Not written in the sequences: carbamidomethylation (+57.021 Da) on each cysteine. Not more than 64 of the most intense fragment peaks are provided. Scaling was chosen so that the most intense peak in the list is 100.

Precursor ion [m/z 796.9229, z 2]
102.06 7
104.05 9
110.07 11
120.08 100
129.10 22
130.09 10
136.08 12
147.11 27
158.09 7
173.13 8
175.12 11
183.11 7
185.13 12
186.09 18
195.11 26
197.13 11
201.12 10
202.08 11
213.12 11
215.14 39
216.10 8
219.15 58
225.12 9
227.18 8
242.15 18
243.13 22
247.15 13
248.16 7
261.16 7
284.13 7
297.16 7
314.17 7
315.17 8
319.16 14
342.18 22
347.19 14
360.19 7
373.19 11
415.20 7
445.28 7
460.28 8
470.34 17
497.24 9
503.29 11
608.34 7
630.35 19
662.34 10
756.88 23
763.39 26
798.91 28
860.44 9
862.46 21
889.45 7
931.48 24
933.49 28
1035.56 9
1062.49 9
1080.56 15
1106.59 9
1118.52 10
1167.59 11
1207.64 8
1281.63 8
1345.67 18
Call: VTNATAADQIYNAIK - strong
Mass error: +6.7 ppm
Bond coverage: 8 of 14
From protein: D-xylose reductase [NAD(P)H] (GRE3, A0A1D8PNK3)
Residues: 75-89
Observed mass: 1591.831 Da
Ions assigned:
y(1)-H2O	129.10
y(1)-NH3	130.09
imm(Y)	136.08
y(1)	147.11
a(2)	173.13
b(2)-H2O	183.11
b(2)	201.12
b(3)-H2O	297.16
b(3)	315.17
y(4)	445.28
y(5)	608.34
y(9)	1035.56
y(10)	1106.59
y(11)	1207.64
Further peaks fit a co-eluting peptide: FVGGSNVADLEAIGDK, 2+, precursor 796.40. Ions: b(2) 247.15, y(3) 319.16, y(5) 503.29, y(8) 860.44, y(9) 931.48, y(14) 1345.67

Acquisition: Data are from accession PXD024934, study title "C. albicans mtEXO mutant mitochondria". Organism(s): Candida albicans. Sample details: material: isolated mitochondria; extract: FASP trypsin digest. The proteins were cleaved with trypsin. Run on LTQ Orbitrap Elite, fragmented with HCD.